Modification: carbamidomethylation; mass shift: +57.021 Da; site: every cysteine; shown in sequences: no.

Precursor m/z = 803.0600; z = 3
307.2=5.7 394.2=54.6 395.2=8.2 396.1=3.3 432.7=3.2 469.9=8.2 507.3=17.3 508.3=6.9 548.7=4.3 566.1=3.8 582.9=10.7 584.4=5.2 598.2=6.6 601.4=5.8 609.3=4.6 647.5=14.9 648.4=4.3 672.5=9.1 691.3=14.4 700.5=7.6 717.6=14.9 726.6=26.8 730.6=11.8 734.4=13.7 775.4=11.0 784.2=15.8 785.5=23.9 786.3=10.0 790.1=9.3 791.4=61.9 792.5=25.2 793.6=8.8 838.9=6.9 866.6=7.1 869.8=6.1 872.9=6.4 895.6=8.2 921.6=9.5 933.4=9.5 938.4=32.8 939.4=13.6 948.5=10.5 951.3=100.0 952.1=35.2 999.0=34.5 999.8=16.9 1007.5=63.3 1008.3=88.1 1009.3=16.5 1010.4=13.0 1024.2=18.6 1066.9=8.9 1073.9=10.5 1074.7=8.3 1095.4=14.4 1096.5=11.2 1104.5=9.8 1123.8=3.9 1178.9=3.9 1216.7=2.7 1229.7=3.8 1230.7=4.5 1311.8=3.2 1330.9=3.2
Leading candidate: [Carbamyl]-SIDNKALYDTFSAFGNILSCK
Estimated confidence: toss-up
Runners-up: SIDNK[Carbamyl]ALYDTFSAFGNILSCK, long shot
Fragment ions, taking the likeliest candidate:
307.2=5.7[y2] 394.2=54.6[y3] 395.2=8.2[y3 isotope] 396.1=3.3[unassigned] 432.7=3.2[unassigned] 469.9=8.2[y8(2+)] 507.3=17.3[y4] 508.3=6.9[y4 isotope] 548.7=4.3[y10(2+)] 566.1=3.8[unassigned] 582.9=10.7[b10(2+)] 584.4=5.2[unassigned] 598.2=6.6[unassigned] 601.4=5.8[b5] 609.3=4.6[unassigned] 647.5=14.9[b11-H2O(2+)] 648.4=4.3[unassigned] 672.5=9.1[unassigned] 691.3=14.4[unassigned] 700.5=7.6[unassigned] 717.6=14.9[unassigned] 726.6=26.8[b13-H2O(2+)] 730.6=11.8[y13(2+)] 734.4=13.7[y6] 775.4=11.0[unassigned] 784.2=15.8[unassigned] 785.5=23.9[b7] 786.3=10.0[b7 isotope] 790.1=9.3[unassigned] 791.4=61.9[y7] 792.5=25.2[y7 isotope] 793.6=8.8[unassigned] 838.9=6.9[unassigned] 866.6=7.1[unassigned] 869.8=6.1[unassigned] 872.9=6.4[unassigned] 895.6=8.2[unassigned] 921.6=9.5[unassigned] 933.4=9.5[unassigned] 938.4=32.8[y8] 939.4=13.6[y8 isotope] 948.5=10.5[b8] 951.3=100.0[b17(2+)] 952.1=35.2[unassigned] 999.0=34.5[b18-H2O(2+) or b18-NH3(2+)] 999.8=16.9[unassigned] 1007.5=63.3[b18(2+)] 1008.3=88.1[unassigned] 1009.3=16.5[unassigned] 1010.4=13.0[unassigned] 1024.2=18.6[unassigned] 1066.9=8.9[unassigned] 1073.9=10.5[unassigned] 1074.7=8.3[unassigned] 1095.4=14.4[unassigned] 1096.5=11.2[unassigned] 1104.5=9.8[unassigned] 1123.8=3.9[unassigned] 1178.9=3.9[unassigned] 1216.7=2.7[unassigned] 1229.7=3.8[unassigned] 1230.7=4.5[unassigned] 1311.8=3.2[b11] 1330.9=3.2[unassigned]

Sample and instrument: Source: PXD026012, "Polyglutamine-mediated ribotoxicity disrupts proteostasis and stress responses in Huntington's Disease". Species listed for the study: Homo sapiens and Mus musculus. For digestion, trypsin was used. Low-resolution MS/MS; allow 0.5 m/z on fragment masses.